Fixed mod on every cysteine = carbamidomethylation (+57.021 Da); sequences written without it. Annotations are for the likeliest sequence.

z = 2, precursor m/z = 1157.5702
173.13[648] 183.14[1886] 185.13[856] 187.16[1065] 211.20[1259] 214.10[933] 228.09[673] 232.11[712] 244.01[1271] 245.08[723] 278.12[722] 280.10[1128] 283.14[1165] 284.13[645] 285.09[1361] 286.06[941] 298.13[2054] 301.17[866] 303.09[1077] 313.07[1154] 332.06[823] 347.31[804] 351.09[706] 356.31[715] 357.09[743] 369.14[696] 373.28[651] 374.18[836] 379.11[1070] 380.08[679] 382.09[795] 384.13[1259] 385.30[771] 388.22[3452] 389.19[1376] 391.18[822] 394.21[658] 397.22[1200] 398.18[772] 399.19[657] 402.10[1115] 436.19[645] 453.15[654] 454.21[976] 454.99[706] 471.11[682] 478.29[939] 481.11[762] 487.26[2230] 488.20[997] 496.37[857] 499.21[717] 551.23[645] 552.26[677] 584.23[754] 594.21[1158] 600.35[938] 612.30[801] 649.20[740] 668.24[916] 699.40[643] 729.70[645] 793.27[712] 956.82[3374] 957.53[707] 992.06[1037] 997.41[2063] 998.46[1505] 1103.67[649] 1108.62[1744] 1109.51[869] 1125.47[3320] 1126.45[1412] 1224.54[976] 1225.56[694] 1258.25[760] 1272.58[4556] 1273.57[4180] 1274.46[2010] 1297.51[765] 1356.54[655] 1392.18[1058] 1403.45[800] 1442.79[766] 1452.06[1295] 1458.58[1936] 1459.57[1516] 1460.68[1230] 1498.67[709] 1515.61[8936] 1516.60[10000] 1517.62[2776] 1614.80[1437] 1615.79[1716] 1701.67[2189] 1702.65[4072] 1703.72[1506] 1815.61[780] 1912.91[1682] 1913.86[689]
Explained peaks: 301.17 -> y3 +GPK, 388.22 -> y4 +S, 487.26 -> y5 +V, 600.35 -> y6 +I, 998.46 -> y10, 1273.57 -> y12 +FQ, 1516.60 -> y14 +GW, 1615.79 -> y15 +V, 1702.65 -> y16 +S, 1912.91 -> y18 +PI, 956.82 -> y18 2+, 187.16 -> b2 +VS, 402.10 -> b5 +GSA, 499.21 -> b6 +P, 612.30 -> b7 +I, 699.40 -> b8 +S, 283.14 -> y3-H2O, 1498.67 -> y14-H2O, 313.07 -> b4-H2O, 384.13 -> b5-H2O, 481.11 -> b6-H2O, 594.21 -> b7-H2O, 303.09 -> a4, 374.18 -> a5, 471.11 -> a6, 584.23 -> a7, 244.01 -> b3 or y2, 488.20 -> y5 13C, 1274.46 -> y12 13C, 1517.62 -> y14 13C, 1703.72 -> y16 13C, 1913.86 -> y18 13C
Sequences that fit:
1. VSGSAPISVGWFQDGN(-17.03)EIVSGPK | 60%
2. VSGSAPISVGWFQ(-17.03)DGNEIVSGPK | 15%
Too few site-determining ions to place the modification firmly.
Measured neutral mass: 2313.126 Da

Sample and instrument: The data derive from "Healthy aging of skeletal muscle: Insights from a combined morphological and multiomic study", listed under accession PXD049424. The material is from Homo sapiens. The sample: material: skeletal muscle biopsy; clinical group: healthy (no neuromuscular disorder); extract: whole tissue protein lysate, tryptic digest. The proteins had been digested by trypsin. Tandem mass spectra were obtained on Orbitrap Fusion Lumos by means of HCD fragmentation. Fragments were measured at unit resolution, so match them within 0.5 m/z.